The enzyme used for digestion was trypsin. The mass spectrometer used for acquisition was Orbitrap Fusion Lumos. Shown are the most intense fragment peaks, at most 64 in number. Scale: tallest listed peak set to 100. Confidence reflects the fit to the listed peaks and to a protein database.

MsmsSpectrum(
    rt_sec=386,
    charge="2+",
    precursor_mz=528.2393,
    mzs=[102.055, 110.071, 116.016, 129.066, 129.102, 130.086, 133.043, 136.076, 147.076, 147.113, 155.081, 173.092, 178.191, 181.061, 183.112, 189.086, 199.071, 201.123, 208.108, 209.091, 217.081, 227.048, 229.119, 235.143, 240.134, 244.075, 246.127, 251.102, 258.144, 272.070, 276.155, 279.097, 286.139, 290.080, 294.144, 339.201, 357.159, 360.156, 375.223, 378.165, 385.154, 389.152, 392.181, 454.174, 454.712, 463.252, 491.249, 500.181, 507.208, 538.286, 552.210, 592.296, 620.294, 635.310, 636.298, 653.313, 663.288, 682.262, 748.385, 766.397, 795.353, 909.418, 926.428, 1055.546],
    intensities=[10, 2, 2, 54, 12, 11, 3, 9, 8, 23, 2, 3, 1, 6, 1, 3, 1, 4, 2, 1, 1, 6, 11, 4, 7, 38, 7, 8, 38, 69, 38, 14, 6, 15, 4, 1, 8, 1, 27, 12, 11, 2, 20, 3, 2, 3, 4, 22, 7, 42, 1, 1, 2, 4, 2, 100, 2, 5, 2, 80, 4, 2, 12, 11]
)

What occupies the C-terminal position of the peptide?
Residue: lysine (K).

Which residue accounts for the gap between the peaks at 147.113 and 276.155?
The interval measures 129.042 and matches glutamate (E), residue mass 129.043.

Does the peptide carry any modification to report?
Yes. Modification list: carbamidomethylation on C2.

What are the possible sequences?
EC[Carbamidomethyl]IDYVEK [almost certain, 99%]

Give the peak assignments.
102.06: a1; 129.10: y1-H2O; 130.09: y1-NH3; 133.04: immonium C(cam); 136.08: immonium Y; 147.11: y1; 201.12: int ID-CO; 229.12: int ID; 251.10: int DY-CO; 258.14: y2-H2O; 272.07: b2-H2O; 276.16: y2; 279.10: int DY; 290.08: b2; 375.22: y3; 378.17: int DYV; 385.15: b3-H2O; 392.18: int IDY; 454.71: y7-H2O(2+); 491.25: int IDYV; 500.18: b4-H2O; 507.21: int DYVE; 538.29: y4; 552.21: int C[Carbamidomethyl]IDY; 653.31: y5; 748.39: y6-H2O; 766.40: y6; 926.43: y7

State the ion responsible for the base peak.
The ion y5 accounts for m/z 653.313: the last 5 residues (DYVEK), charge 1+.

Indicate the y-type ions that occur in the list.
y1, y2, y3, y4, y5, y6 and y7.